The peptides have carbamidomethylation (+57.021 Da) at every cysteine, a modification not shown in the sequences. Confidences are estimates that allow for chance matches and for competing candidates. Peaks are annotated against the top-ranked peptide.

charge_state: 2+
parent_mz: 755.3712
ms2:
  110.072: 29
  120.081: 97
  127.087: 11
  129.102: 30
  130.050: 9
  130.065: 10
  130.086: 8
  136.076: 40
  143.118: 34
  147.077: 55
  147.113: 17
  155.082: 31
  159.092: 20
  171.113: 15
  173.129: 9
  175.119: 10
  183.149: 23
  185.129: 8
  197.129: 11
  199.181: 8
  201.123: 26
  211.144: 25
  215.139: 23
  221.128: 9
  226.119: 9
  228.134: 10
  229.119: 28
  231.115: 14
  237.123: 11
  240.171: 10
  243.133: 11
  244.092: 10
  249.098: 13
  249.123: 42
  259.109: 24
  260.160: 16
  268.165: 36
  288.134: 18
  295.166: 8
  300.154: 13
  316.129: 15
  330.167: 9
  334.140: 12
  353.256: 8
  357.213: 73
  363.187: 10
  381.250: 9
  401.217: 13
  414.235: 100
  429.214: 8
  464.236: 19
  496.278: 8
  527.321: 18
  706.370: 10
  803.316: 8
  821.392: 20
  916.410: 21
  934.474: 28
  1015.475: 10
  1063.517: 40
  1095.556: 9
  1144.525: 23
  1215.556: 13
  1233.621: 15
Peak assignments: y1 +K = 147.11, y3 +SE = 363.19, y4 +T = 464.24, y7 +DEI = 821.39, y8 +L = 934.47, y9 +E = 1063.52, y11 +GL = 1233.62, b3 +EFG = 334.14, y1-H2O = 129.10, y1-NH3 = 130.09, b2-H2O = 259.11, b3-H2O = 316.13, b4-H2O = 429.21, a2 = 249.12, internal-GLE = 300.15, Imm-F = 120.08
Best candidate: EFGLELDEITSEK
P(correct): 99%
Not ruled out: none found
PTMs: none
Molecular formula: C66H104N14O26
Precursor mass error: +2.1 ppm
Share of listed intensity explained: 30%
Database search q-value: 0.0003
Species: Mus musculus
Termini: one end was not made by the enzyme
Order taken from the database: E1-F2, D7-I9, S11-E12

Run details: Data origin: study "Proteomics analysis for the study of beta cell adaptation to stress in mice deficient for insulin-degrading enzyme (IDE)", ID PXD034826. Taxon: Mus musculus. Conditions of this sample: strain: NOD; material: pancreatic islets. Digestion was done with trypsin. The mass spectrometer was timsTOF. The peak lists were processed by MaxQuant, which moves fragments of known charge to their 1+ m/z.